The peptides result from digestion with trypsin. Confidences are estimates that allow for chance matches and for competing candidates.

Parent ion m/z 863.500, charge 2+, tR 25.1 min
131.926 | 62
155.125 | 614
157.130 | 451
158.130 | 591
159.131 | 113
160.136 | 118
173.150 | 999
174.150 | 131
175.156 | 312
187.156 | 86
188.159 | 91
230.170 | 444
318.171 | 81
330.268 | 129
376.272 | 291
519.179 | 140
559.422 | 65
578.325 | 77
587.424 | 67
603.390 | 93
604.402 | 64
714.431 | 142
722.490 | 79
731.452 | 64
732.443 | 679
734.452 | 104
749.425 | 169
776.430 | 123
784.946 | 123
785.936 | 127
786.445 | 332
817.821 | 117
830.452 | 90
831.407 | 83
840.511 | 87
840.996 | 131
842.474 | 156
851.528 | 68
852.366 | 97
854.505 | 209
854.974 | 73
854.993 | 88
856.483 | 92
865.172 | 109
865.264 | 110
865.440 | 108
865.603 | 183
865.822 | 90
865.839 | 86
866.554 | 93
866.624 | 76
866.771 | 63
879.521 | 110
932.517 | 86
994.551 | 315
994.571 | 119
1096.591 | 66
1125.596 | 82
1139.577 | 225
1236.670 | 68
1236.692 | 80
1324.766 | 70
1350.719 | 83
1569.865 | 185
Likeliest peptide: (+229.16)-K(+229.16)YEDEINK(+229.16)
Confidence: 0.95
PTMs: a TMT 6/10/11-plex tag on the N-terminus, a TMT 6/10/11-plex tag on K1 and a TMT 6/10/11-plex tag on K8 | Formula: C69[13C]12H131N14[15N]3O23 | Share of listed intensity explained: 29% | Bond coverage: 6 of 7 | Residues the ladder does not order: Y2-E3
Fragment assignments: cleaved tag 230.170, y1 376.272, a1 559.422, b1 587.424, y3 603.390, y4-H2O 714.431, a2 722.490, y4 732.443, y5-NH3 830.452, a3 851.528, precursor-H2O(2+) 854.505, precursor-NH3(2+) 854.993, b3 879.521, b4 994.551, y7 1139.577, b6 1236.692, b7 1350.719